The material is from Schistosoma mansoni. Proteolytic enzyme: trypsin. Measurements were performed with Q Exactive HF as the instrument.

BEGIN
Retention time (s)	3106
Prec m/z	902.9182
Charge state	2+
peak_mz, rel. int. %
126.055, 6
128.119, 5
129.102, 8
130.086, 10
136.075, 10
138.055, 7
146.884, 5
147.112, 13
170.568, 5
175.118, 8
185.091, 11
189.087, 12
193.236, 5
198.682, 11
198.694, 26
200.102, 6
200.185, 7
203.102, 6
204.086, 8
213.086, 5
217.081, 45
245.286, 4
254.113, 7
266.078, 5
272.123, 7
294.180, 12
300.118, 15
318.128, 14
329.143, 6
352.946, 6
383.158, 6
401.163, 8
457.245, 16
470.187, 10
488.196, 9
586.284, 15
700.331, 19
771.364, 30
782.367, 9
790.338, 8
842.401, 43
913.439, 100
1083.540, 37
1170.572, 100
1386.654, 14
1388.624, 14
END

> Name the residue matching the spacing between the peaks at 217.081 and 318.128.
Taking the difference yields 101.047, in agreement with threonine (T), residue mass 101.048.

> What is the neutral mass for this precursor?
Multiplying (m/z − 1.00728) by 2 gives a neutral mass of 1803.822 Da.

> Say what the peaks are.
129.102: y1-H2O | 130.086: y1-NH3 | 136.075: imm Y | 147.112: y1 | 185.091: internal-TT-H2O | 189.087: a2 | 203.102: internal-TT | 217.081: b2 | 294.180: y2 | 300.118: b3-H2O | 318.128: b3 | 401.163: b4-H2O | 457.245: y3 | 488.196: b5-H2O | 586.284: y4 | 700.331: y5 | 771.364: y6 | 842.401: y7 | 913.439: y8 | 1083.540: y10 | 1170.572: y11 | 1386.654: y13

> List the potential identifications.
SETTSESGLAAANEYFK
Reliability: 99%
Other possibilities: n/a

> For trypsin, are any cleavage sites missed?
Missed cleavages: none.